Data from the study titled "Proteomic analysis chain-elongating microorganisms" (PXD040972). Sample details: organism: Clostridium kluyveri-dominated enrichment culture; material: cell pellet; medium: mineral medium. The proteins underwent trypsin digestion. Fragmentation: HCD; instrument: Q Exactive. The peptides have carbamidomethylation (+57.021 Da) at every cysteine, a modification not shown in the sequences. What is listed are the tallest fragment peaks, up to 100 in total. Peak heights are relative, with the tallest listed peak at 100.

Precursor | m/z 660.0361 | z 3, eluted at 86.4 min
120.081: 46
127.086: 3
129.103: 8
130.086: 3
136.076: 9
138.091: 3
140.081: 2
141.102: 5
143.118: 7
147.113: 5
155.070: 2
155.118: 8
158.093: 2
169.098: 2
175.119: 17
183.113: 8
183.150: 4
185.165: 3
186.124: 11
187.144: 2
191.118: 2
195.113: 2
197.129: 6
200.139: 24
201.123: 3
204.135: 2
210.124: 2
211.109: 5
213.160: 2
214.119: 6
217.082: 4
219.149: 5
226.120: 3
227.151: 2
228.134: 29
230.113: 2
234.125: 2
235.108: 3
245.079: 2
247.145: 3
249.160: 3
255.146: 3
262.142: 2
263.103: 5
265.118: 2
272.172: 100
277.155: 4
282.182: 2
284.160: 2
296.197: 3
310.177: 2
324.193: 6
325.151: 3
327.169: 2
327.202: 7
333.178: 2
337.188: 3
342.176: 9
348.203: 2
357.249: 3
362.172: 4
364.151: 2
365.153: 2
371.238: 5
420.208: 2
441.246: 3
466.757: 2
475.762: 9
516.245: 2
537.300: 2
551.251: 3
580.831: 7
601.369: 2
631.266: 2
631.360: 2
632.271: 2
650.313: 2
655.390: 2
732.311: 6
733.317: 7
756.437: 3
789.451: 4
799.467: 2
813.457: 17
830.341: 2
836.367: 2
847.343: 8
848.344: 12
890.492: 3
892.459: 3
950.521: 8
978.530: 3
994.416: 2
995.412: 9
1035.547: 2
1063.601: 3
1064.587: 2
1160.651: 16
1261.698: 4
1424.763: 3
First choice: NLNVIYTPLHGTGNIPVR
Chance of being right: 0.95
Other contenders: none
Elemental formula: C89H144N26O25
Monoisotopic mass: 1977.0796 Da
Precursor mass error: +3.5 ppm
Bonds covered: 13 of 17
Precursor neutral mass: 1977.086 Da
Stretches of unproven order: N1-L2, G13-I15, P16-V17
Ion assignments: 228.134 [b_2], 200.139 [a_2], 813.457 [y_8], 175.119 [y_1], 1160.651 [y_11], 186.124 [y_3^2+], 136.076 [Imm-Y], 475.762 [y_9^2+], 342.176 [b_3], 950.521 [y_9], 327.202 [internal LNV], 580.831 [y_11^2+], 211.109 [b_2-NH3], 371.238 [y_3], 362.172 [internal YTP], 1261.698 [y_12], 441.246 [b_4], 756.437 [y_7], 1424.763 [y_13], 1063.601 [y_10], 325.151 [b_3-NH3], 348.203 [internal PLH], 655.390 [y_6], 631.360 [y_12^2+], 537.300 [b_5-NH3], 466.757 [y_9-H2O^2+], 210.124 [b_2-H2O], 158.093 [y_1-NH3]